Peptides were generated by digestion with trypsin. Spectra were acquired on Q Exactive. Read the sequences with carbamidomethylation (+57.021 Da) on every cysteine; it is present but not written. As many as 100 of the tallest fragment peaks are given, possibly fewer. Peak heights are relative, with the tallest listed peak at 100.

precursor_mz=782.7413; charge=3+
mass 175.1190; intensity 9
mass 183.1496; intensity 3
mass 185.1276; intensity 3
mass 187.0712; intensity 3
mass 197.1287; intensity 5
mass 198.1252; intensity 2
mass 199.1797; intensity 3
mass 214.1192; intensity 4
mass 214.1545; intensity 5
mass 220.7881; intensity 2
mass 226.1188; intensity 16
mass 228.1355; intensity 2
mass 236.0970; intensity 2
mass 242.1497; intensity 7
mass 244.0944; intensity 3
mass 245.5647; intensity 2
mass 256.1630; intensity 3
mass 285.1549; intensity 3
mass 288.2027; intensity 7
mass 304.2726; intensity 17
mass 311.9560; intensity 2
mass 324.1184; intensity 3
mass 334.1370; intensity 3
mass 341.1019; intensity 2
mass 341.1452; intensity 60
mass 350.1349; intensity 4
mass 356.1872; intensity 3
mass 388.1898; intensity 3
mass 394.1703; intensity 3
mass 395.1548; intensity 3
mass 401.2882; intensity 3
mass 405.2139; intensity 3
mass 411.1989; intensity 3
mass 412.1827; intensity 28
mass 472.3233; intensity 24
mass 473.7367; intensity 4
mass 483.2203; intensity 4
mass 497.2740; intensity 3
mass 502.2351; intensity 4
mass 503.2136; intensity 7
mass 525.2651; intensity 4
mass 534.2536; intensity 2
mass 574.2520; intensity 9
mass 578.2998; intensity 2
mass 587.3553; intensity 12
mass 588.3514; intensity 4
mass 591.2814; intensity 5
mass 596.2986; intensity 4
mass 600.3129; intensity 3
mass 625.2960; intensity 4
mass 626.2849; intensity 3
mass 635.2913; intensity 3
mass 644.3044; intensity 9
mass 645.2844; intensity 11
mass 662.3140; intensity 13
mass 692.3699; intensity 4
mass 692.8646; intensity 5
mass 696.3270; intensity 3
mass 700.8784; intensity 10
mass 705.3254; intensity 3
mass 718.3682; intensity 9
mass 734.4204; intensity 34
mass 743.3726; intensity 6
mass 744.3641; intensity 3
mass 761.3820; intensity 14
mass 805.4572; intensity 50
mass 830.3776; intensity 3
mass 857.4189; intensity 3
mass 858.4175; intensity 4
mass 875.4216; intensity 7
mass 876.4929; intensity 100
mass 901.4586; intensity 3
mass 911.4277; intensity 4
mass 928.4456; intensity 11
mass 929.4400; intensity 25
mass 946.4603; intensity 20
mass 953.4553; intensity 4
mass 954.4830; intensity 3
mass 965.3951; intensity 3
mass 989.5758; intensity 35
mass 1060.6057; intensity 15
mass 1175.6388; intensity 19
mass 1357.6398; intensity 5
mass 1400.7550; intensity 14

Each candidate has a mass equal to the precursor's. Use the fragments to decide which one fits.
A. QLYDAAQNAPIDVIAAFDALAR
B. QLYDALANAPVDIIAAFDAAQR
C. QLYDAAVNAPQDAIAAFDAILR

Choice C (QLYDAAVNAPQDAIAAFDAILR).

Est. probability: 0.99
Peak identities:
y1	175.1190
int. AI	185.1276
int. DA	187.0712
int. PQ-CO	198.1252
int. VN	214.1192
a2	214.1545
int. PQ	226.1188
b2	242.1497
int. QD	244.0944
int. AIA	256.1630
int. AVN	285.1549
y2	288.2027
int. AFD	334.1370
int. PQD	341.1452
int. YDA	350.1349
b3-NH3	388.1898
y3	401.2882
b3	405.2139
int. NAPQ	411.1989
int. APQD	412.1827
y4	472.3233
b4-H2O	502.2351
b4-NH3	503.2136
int. PQDAI	525.2651
b5-NH3	574.2520
y5	587.3553
b5	591.2814
b6-H2O	644.3044
b6-NH3	645.2844
b6	662.3140
y13-NH3^2	692.3699
y13^2	700.8784
y6	734.4204
b7-H2O	743.3726
b7-NH3	744.3641
b7	761.3820
y7	805.4572
b8-H2O	857.4189
b8	875.4216
y8	876.4929
b9-H2O	928.4456
b9-NH3	929.4400
b9	946.4603
y9	989.5758
y10	1060.6057
y11	1175.6388
b13	1357.6398
y13	1400.7550